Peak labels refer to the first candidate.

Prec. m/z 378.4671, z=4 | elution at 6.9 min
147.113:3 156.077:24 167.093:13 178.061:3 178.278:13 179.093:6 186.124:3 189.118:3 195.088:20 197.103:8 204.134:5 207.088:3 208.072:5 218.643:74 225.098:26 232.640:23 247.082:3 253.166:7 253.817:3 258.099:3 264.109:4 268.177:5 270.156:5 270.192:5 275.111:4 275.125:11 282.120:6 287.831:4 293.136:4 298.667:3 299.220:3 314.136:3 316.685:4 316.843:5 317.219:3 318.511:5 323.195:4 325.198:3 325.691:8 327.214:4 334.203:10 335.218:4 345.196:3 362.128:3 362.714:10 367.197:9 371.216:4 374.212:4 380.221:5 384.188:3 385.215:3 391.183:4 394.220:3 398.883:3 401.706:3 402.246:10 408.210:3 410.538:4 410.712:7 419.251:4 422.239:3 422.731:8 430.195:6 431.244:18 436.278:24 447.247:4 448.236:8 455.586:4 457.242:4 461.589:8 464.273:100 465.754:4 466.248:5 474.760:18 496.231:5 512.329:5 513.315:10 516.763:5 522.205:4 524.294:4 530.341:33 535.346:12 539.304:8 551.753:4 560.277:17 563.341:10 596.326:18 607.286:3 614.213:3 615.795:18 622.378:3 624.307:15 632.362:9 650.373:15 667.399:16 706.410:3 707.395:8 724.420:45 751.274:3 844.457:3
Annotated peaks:
y1 +K	147.113
y2 +G	204.134
y3 +I	317.219
y5 +GR	530.341
y6 +H	667.399
y6²⁺	334.203
y7 +G	724.420
y7²⁺	362.714
y8²⁺ +H	431.244
y8³⁺	287.831
y9²⁺ +S	474.760
y9³⁺	316.843
y10²⁺ +V	524.294
b2 +LR	270.192
b3 +G	327.214
b4 +H	464.273
b4²⁺	232.640
b5 +V	563.341
b6 +S	650.373
b6²⁺	325.691
b7²⁺ +H	394.220
b8 +G	844.457
b8²⁺	422.731
b11³⁺ +HGR	398.883
b13³⁺ +IG	455.586
y2-H2O	186.124
y5-NH3	513.315
y7-NH3	707.395
y9-H2O²⁺	465.754
y9-NH3²⁺	466.248
b2-NH3	253.166
b4-NH3	447.247
b6-H2O	632.362
b6-H2O²⁺	316.685
b7-H2O²⁺	385.215
a3	299.220
a4	436.278
a5	535.346
a6	622.378
parent-NH3⁴⁺	374.212
internal GH-CO	167.093
internal GH	195.088
internal SH-CO	197.103
internal SH-H2O	207.088
internal SH	225.098
internal SHG-H2O	264.109
internal SHG	282.120
internal GHGR	408.210
Likeliest peptide: LRGHVSHGHGRIGK (99%)
Modifications: none
Formula: C64H107N27O16
Theoretical neutral mass: 1509.8389 Da
Precursor mass error: +0.3 ppm
Measured neutral mass: 1509.839 Da

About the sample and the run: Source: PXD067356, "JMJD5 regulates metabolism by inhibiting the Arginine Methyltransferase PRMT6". The study's record names Homo sapiens and Mus musculus. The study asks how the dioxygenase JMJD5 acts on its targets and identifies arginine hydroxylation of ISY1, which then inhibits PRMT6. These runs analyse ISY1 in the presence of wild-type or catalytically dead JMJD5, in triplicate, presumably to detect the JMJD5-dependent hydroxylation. Cleavage enzyme: trypsin. Mass spectrometer Orbitrap Fusion Lumos, fragmentation HCD.